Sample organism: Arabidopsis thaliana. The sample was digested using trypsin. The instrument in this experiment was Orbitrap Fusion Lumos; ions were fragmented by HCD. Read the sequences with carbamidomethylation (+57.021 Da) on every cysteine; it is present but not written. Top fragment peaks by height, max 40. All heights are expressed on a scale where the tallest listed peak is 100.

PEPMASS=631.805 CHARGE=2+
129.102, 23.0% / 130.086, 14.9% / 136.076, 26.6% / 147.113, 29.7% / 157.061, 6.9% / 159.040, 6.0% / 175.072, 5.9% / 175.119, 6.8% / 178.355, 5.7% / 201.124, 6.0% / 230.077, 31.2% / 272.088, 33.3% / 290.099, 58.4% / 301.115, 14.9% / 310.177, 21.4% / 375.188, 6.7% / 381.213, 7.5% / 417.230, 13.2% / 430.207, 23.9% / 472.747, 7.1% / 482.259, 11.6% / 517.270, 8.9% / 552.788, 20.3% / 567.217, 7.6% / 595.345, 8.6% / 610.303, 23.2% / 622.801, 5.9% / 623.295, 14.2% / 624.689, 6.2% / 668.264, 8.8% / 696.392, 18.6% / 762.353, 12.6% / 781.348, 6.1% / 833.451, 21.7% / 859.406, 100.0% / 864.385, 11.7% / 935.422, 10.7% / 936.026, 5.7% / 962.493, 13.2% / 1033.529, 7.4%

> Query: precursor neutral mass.
Neutral mass = 2 × (m/z − 1.00728) = 1261.595 Da.

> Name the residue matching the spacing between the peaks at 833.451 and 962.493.
Spacing 129.042 -> glutamate (E), residue mass 129.043.

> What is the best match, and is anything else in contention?
1. (carb)-DAAEHTLTAYK | high

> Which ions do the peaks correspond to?
147.113 → y1
310.177 → y2
381.213 → y3
482.259 → y4
595.345 → y5
696.392 → y6
833.451 → y7
417.230 → y7²⁺
962.493 → y8
1033.529 → y9
517.270 → y9²⁺
552.788 → y10²⁺
159.040 → b1
230.077 → b2
301.115 → b3
567.217 → b5
668.264 → b6
781.348 → b7
129.102 → y1-H2O
130.086 → y1-NH3
472.747 → y8-H2O²⁺
864.385 → b8-H2O
935.422 → b9-H2O
622.801 → precursor-H2O²⁺
623.295 → precursor-NH3²⁺
136.076 → imm. Y

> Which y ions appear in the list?
y1, y2, y3, y4, y5, y6, y7, y8, y9 and y10.

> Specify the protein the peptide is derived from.
14-3-3-like protein GF14 phi (GRF4, P46077), residues 152 to 162; number of other genes with the same peptide: 6.

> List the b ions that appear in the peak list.
b1, b2, b3, b5, b6 and b7.